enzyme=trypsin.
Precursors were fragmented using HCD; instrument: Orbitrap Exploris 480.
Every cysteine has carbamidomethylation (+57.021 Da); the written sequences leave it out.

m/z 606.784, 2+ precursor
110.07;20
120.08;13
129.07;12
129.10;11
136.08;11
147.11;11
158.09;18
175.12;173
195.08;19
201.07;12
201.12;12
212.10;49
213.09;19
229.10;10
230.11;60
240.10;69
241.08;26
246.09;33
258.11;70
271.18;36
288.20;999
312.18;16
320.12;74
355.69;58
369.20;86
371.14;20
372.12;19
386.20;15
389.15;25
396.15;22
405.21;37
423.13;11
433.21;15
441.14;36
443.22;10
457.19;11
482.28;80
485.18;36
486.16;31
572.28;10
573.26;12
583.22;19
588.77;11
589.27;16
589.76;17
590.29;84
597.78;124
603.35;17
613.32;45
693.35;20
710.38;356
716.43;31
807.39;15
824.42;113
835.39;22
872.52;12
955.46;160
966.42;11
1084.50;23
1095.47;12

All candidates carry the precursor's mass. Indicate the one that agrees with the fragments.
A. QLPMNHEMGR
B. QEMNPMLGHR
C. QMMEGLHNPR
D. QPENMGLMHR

Answer: B (QEMNPMLGHR). Match counts for b and y ions: 2 for A, 12 for B, 2 for C and 5 for D.

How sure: very high, 99%
Fragment annotation:
y1	175.12
y2	312.18
y3	369.20
y4	482.28
y5	613.32
y6	710.38
y6²⁺	355.69
y7	824.42
y8	955.46
y9	1084.50
b2	258.11
b3	389.15
y1-NH3	158.09
y6-NH3	693.35
y7-NH3	807.39
b2-H2O	240.10
b2-NH3	241.08
b3-H2O	371.14
b3-NH3	372.12
b4-H2O	485.18
b4-NH3	486.16
b5-NH3	583.22
a2	230.11
parent-H2O²⁺	597.78
internal-NP	212.10
internal-PM	229.10
internal-MN	246.09
imm H	110.07